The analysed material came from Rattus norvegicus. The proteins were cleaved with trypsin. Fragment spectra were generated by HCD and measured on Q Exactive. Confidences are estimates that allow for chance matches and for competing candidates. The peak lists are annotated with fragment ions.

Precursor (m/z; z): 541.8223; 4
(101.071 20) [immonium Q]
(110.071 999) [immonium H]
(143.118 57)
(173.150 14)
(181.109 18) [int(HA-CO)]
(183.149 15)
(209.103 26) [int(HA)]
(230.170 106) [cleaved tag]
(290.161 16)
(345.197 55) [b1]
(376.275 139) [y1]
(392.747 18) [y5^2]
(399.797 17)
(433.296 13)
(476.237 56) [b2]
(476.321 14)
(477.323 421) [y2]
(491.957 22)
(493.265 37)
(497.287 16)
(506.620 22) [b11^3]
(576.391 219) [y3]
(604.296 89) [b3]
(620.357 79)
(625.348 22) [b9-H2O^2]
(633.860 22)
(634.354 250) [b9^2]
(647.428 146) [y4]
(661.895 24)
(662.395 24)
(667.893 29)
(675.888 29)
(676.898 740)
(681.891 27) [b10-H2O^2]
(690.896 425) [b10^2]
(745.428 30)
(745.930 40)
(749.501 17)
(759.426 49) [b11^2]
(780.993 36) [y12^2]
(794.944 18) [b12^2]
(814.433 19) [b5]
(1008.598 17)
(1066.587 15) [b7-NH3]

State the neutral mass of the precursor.
2163.260 Da = 4 × (m/z − 1.00728).

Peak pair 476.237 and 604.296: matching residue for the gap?
Gap of 128.059 observed, consistent with residue mass 128.059 for glutamine (Q).

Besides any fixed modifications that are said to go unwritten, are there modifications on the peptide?
Yes - a TMT 6/10/11-plex tag on the N-terminus and a TMT 6/10/11-plex tag on K15.

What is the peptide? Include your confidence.
1. [TMT6plex]-DMQPILRPSIHAVTK[TMT6plex] 0.99

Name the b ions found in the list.
b1, b2, b3, b5, b9, b10, b11 and b12.

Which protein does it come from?
Integrin subunit alpha L (Itgal, F1LP44), residues 745 to 759.

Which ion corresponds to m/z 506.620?
m/z 506.620 represents b11^3, namely the first 11 residues (DMQPILRPSIH), charge 3+.